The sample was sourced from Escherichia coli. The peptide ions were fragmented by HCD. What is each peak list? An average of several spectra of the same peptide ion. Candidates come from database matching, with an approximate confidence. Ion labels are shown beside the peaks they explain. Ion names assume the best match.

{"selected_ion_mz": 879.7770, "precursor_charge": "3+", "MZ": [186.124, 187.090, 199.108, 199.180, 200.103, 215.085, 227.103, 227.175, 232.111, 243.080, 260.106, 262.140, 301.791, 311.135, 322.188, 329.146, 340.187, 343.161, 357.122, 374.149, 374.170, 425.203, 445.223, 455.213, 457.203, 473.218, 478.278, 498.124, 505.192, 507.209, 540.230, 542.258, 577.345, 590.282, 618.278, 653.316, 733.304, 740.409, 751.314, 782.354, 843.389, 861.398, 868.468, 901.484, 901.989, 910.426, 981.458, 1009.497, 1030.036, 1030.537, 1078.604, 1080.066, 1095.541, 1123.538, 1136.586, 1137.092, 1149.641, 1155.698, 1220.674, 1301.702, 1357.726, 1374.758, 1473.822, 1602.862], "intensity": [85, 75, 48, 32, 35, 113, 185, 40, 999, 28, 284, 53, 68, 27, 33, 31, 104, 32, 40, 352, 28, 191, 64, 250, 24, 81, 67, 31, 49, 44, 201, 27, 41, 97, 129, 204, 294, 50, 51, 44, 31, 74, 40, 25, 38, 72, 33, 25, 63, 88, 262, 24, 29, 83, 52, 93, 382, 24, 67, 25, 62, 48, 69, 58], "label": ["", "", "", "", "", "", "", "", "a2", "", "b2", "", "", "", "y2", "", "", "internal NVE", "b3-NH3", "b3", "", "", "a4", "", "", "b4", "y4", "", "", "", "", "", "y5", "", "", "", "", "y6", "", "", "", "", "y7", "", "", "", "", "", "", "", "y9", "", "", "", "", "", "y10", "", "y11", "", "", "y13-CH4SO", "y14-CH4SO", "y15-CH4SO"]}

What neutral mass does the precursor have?
Result 2636.309 Da; calc: (m/z − 1.00728) × 3.

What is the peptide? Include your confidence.
1. C(cam)VNVEQA(me3)QEVM(ox)AAAPLQYVGVFR	confident

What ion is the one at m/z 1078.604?
The peak at m/z 1078.604 is assigned to y9, which represents the last 9 residues (PLQYVGVFR), charge 1+.

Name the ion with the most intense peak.
m/z 232.111: a2, the first 2 residues (CV), charge 1+, minus CO.

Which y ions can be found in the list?
y2, y4, y5, y6, y7, y9, y10 and y11.